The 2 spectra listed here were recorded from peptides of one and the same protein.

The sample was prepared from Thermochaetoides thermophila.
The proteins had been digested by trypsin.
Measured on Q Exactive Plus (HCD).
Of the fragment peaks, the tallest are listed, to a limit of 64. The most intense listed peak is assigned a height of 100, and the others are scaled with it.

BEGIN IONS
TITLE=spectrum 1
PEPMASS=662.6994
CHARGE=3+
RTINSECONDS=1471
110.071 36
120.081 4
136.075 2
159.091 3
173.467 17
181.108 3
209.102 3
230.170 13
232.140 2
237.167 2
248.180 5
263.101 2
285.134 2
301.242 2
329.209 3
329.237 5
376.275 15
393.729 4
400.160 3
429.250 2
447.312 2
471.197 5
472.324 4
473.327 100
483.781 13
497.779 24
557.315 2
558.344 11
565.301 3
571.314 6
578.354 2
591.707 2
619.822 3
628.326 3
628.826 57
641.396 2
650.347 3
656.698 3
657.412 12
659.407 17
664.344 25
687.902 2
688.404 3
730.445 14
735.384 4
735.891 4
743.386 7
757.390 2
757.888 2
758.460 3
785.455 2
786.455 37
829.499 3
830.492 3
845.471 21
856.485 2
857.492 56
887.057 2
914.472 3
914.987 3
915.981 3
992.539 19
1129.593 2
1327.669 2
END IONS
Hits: {"(tmt)-VTQVEAHFDAWPK(tmt)": 0.99}
Ions assigned: 376.275 [y1], 473.327 [y2], 237.167 [y2²⁺], 659.407 [y3], 730.445 [y4], 845.471 [y5], 992.539 [y6], 1129.593 [y7], 565.301 [y7²⁺], 329.237 [b1], 558.344 [b3], 657.412 [b4], 786.455 [b5], 857.492 [b6], 497.779 [b7²⁺], 571.314 [b8²⁺], 628.826 [b9²⁺], 664.344 [b10²⁺], 757.390 [b11²⁺], 641.396 [y3-H2O], 619.822 [b9-H2O²⁺], 301.242 [a1], 758.460 [a5], 829.499 [a6], 656.698 [prec-H2O³⁺], 181.108 [internal AH-CO], 209.102 [internal AH], 263.101 [internal FD], 285.134 [internal HF], 400.160 [internal HFD], 471.197 [internal AHFD], 110.071 [imm. H], 120.081 [imm. F], 159.091 [imm. W], 230.170 [tag ion], 757.888 [b11²⁺ 13C]

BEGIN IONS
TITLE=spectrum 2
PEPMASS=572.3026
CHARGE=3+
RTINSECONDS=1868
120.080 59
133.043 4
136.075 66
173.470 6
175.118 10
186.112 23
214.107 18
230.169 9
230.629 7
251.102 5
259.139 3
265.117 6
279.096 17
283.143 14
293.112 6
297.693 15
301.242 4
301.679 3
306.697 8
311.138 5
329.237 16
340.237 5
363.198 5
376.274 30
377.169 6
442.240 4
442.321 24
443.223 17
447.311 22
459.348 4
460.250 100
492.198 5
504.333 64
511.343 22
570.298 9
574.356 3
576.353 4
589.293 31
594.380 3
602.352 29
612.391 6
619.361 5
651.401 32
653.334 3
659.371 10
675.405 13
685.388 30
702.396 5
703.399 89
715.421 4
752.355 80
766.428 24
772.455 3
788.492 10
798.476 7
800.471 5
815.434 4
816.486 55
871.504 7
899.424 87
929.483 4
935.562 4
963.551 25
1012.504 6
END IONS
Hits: {"(tmt)-VLC(cam)TLFYEPSTR": 0.99}
Ions assigned: 175.118 [y1], 363.198 [y3], 460.250 [y4], 230.629 [y4²⁺], 589.293 [y5], 752.355 [y6], 899.424 [y7], 1012.504 [y8], 329.237 [b1], 442.321 [b2], 602.352 [b3], 703.399 [b4], 816.486 [b5], 963.551 [b6], 259.139 [y2-NH3], 442.240 [y4-H2O], 443.223 [y4-NH3], 685.388 [b4-H2O], 798.476 [b5-H2O], 301.242 [a1], 574.356 [a3], 675.405 [a4], 788.492 [a5], 935.562 [a6], 265.117 [internal YE-CO], 283.143 [internal FY-CO], 293.112 [internal YE], 311.138 [internal FY], 120.080 [imm. F], 133.043 [imm. C(cam)], 136.075 [imm. Y], 230.169 [tag ion]

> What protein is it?
Pyrimidine-specific carbamoyl phosphate synthase-aspartate carbamoyl transferase (CTHT_0032600, G0S583, Chaetomium thermophilum).